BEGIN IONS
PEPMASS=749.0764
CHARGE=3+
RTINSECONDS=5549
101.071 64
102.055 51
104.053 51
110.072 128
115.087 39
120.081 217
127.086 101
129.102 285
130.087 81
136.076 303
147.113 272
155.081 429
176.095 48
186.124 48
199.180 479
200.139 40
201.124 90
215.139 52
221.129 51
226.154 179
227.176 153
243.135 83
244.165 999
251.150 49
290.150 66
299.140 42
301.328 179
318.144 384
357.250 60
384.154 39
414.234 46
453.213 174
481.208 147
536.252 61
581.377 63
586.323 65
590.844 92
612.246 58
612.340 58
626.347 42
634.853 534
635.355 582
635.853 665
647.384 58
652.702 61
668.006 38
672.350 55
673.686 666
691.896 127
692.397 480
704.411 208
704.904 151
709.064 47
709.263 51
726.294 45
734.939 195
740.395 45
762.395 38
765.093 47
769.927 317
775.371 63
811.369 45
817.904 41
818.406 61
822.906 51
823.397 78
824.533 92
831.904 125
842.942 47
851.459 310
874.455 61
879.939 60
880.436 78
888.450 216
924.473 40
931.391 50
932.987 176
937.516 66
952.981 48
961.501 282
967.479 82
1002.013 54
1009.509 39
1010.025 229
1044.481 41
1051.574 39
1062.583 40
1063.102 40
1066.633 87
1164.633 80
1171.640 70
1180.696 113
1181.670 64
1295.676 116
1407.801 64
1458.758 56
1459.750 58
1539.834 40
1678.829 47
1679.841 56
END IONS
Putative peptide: LLPGYYMNLNQNPRTLLPK (prob. 0.99)
Formula: C103H165N27O27S
Theoretical neutral mass: 2244.2089 Da
Mass error: -0.7 ppm
Intensity explained: 49%
Backbone bonds with an ion: 14 of 18
Observed mass: 2244.207 Da
Residues the ladder does not order: Q11-N12, P13-T15
Peak labels: 101.071 = immonium Q, 104.053 = immonium M, 129.102 = y1-H2O, 130.087 = y1-NH3, 136.076 = immonium Y, 147.113 = y1, 199.180 = a2, 226.154 = y2-H2O, 227.176 = b2, 244.165 = y2, 318.144 = internal PGY, 357.250 = y3, 384.154 = internal GYY, 481.208 = internal PGYY, 581.377 = internal PRTLL, 590.844 = y10^2, 612.246 = internal PGYYM, 647.384 = y11^2, 673.686 = y17^3, 704.411 = y12^2, 726.294 = internal PGYYMN, 769.927 = y13^2, 824.533 = y7, 842.942 = y14-NH3^2, 851.459 = y14^2, 879.939 = b15-NH3^2, 880.436 = b15-NH3^2+i, 888.450 = b15^2, 924.473 = y15-NH3^2, 932.987 = y15^2, 952.981 = y16-NH3^2, 961.501 = y16^2, 1010.025 = y17^2, 1066.633 = y9, 1407.801 = y12

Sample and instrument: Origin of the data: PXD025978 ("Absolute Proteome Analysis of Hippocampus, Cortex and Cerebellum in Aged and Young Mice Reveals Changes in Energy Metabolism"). Organism of origin: Mus musculus. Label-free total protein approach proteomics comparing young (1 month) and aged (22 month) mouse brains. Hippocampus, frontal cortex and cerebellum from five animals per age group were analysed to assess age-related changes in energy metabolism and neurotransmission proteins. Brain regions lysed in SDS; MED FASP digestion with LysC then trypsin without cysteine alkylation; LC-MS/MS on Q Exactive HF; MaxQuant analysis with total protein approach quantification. The protein sample was treated with trypsin for digestion. Instrument and fragmentation method: Q Exactive HF, HCD.